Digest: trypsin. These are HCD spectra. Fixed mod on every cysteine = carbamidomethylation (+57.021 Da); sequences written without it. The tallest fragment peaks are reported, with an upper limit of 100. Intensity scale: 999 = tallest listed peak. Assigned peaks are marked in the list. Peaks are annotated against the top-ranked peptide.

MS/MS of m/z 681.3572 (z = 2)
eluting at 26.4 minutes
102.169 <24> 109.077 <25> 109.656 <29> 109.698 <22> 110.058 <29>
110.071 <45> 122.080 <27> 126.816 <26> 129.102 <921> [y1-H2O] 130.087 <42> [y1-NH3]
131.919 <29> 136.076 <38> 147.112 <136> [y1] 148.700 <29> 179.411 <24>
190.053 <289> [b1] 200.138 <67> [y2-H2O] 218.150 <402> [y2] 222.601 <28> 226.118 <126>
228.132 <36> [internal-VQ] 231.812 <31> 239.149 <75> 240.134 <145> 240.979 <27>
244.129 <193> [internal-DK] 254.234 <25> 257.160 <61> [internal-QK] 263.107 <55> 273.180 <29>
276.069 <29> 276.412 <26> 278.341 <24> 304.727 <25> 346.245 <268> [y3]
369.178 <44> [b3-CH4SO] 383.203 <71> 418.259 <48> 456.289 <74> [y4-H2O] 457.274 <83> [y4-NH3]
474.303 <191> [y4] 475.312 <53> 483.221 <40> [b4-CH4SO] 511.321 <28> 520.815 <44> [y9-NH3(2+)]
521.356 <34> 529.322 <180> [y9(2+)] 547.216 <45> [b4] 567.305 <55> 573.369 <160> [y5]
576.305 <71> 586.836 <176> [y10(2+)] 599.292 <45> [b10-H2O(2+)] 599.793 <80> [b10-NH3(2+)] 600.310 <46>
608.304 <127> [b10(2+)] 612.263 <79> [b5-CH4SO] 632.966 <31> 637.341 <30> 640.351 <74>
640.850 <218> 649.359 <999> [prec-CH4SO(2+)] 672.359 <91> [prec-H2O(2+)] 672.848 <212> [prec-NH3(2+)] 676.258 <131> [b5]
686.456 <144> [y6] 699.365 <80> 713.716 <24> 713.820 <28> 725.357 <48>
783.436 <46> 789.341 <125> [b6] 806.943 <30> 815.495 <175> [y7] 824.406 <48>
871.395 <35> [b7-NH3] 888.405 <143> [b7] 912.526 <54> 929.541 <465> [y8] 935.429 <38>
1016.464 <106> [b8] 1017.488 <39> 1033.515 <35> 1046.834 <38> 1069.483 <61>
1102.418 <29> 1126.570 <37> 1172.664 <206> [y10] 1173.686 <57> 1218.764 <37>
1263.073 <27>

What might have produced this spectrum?
1. (+42.01)-M(+15.99)DKNELVQKAK (99%)

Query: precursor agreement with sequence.
Calc. m/z 681.3583, error -1.6 ppm.

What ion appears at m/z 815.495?
That's y7 at m/z 815.495, in other words the last 7 residues (ELVQKAK), charge 1+.

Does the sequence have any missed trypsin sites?
Yes; the enzyme missed 2, after K3 and K9.